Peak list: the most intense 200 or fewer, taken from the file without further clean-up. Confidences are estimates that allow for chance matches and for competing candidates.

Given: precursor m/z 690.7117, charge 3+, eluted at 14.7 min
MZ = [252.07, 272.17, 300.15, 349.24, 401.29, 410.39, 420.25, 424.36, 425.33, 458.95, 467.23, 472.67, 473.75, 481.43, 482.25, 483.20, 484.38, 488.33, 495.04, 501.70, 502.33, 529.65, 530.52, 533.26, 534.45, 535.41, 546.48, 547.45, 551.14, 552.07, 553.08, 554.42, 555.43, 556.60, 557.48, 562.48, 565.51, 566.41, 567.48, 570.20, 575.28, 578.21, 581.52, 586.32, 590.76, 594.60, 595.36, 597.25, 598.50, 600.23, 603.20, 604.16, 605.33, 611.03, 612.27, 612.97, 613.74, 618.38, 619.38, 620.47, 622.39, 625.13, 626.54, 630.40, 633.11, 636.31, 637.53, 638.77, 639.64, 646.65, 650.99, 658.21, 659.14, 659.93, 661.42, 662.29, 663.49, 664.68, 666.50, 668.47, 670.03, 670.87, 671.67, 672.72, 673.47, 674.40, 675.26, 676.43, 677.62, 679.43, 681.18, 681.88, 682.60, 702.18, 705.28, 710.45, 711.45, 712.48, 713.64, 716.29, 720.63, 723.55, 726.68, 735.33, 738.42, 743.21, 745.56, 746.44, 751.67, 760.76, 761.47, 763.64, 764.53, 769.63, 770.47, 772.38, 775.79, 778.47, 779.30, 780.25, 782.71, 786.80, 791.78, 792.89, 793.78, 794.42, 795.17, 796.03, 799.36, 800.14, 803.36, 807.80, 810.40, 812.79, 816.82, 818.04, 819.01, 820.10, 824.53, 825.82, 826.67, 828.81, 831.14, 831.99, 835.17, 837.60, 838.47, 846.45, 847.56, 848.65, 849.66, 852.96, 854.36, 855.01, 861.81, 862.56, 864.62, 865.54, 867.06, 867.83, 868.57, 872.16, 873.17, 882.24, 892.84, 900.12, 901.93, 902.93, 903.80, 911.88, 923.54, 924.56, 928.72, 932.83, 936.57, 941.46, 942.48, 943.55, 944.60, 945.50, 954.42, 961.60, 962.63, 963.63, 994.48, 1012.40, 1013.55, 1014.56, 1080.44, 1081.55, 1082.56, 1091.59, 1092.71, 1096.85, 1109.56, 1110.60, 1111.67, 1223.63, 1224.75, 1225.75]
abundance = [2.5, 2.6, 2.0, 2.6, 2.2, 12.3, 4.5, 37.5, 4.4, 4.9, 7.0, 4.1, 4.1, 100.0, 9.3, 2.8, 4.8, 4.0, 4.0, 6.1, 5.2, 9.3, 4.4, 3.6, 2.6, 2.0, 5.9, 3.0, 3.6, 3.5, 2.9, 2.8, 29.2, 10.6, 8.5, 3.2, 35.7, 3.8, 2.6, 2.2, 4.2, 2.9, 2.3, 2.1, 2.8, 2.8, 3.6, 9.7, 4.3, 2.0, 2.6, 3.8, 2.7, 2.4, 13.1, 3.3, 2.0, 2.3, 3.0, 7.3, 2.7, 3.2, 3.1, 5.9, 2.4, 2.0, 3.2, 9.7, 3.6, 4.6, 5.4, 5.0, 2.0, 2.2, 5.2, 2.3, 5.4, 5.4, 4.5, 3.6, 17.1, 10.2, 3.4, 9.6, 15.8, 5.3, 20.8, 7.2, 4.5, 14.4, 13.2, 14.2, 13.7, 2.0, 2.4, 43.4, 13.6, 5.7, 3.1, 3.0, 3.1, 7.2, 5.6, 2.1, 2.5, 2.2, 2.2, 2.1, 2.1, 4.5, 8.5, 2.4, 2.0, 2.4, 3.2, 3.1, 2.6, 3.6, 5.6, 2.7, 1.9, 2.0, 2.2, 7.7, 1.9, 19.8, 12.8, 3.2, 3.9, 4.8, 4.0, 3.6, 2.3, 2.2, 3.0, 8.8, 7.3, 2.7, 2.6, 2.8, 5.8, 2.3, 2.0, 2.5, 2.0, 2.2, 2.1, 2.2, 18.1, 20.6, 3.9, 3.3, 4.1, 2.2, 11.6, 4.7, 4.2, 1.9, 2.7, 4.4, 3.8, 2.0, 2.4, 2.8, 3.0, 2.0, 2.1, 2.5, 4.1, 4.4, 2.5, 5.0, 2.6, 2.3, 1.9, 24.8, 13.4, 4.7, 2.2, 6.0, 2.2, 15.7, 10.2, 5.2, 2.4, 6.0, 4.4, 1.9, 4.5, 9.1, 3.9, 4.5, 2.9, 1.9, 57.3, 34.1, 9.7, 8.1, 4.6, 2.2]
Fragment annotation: y3 = 349.24, y4 = 420.25, y7 = 794.42, y8 = 941.46, y10 = 1109.56, y10²⁺ = 555.43, y11 = 1223.63, y11²⁺ = 612.27, y12²⁺ = 681.18, b5 = 597.25, b6 = 710.45, b7 = 847.56, b7²⁺ = 424.36, b8 = 961.60, b8²⁺ = 481.43, b10²⁺ = 565.51, b11²⁺ = 638.77, b15²⁺ = 861.81, y14³⁺ or b9²⁺ = 529.65, b6+i = 711.45, y8+i = 942.48, y10+i = 1110.60, y11+i = 1224.75
Top hit: VRVELLHNPAFC(pam)SLATTK (fair)

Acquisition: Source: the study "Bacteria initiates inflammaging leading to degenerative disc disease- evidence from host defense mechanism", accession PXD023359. Sample: Homo sapiens. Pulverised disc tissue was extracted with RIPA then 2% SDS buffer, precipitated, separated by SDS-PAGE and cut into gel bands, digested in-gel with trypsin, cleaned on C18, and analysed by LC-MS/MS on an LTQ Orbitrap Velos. Recorded for this sample: clinical group: herniated disc. Digestion enzyme: trypsin. Acquired on LTQ Orbitrap Velos with CID. Fragment masses are of low resolution, good to about 0.5 m/z.